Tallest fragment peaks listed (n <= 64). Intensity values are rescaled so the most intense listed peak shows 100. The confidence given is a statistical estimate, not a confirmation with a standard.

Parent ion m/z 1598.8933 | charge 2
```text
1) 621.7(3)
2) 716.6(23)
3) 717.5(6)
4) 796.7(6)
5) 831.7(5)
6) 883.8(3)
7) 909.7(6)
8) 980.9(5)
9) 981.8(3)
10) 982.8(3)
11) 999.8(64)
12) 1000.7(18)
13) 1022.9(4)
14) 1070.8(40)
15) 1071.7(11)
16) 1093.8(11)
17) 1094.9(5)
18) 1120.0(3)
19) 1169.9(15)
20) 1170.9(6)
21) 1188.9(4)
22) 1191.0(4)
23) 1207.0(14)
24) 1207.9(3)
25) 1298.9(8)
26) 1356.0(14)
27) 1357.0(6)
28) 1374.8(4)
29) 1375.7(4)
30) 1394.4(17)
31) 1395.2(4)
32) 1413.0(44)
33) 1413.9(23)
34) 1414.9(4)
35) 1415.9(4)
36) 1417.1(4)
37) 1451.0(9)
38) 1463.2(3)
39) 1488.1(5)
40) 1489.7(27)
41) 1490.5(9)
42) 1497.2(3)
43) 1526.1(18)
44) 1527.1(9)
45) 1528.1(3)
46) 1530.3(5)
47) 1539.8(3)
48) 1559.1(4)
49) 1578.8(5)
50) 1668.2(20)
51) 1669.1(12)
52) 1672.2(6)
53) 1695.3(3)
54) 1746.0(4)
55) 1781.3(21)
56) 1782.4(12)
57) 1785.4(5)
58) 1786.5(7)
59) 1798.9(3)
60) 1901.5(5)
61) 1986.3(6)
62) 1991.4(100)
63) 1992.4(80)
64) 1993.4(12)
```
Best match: ILALPISAQDALPILAALGGEVAPADWQGGLR
Certainty: 0.90
PTMs: none
Theoretical neutral mass: 3195.7656 Da
Share of listed intensity explained: 78%
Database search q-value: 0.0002
Protein: Uncharacterized protein AMP1B-2 (AMP1B-2, D8RA58)
Protein positions: 279-310
Protein's organism: Selaginella moellendorffii
Neutral mass: 3195.772 Da
Order taken from the database: I1-I6, S7-D10, P13-I14, P24-A25, W27-R32
Annotation: 621.7 b6; 716.6 y6; 717.5 y6 iso1; 831.7 y7; 999.8 y9; 1000.7 y9 iso1; 1022.9 b10; 1070.8 y10; 1071.7 y10 iso1; 1093.8 b11; 1094.9 b11 iso1; 1169.9 y11; 1170.9 y11 iso1; 1188.9 b12-H2O; 1207.0 b12; 1207.9 b12 iso1; 1298.9 y12; 1356.0 y13; 1357.0 y13 iso1; 1413.0 y14; 1413.9 y14 iso1; 1417.1 b14; 1526.1 y15; 1527.1 y15 iso1; 1530.3 b15; 1668.2 y17; 1669.1 y17 iso1; 1672.2 b17; 1781.3 y18; 1782.4 y18 iso1; 1785.4 b18; 1786.5 b18 iso1; 1991.4 y20; 1992.4 y20 iso1

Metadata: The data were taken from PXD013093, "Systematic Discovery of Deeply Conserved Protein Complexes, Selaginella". The sample comes from Selaginella moellendorffii. Sample conditions: run type: fraction series; material: green tissue; extract: native protein extract, size exclusion chromatography; fraction: SEC fraction 23. The protease used was trypsin. Acquisition was done on Orbitrap Fusion Lumos. Fragment m/z values are accurate only to about 0.5.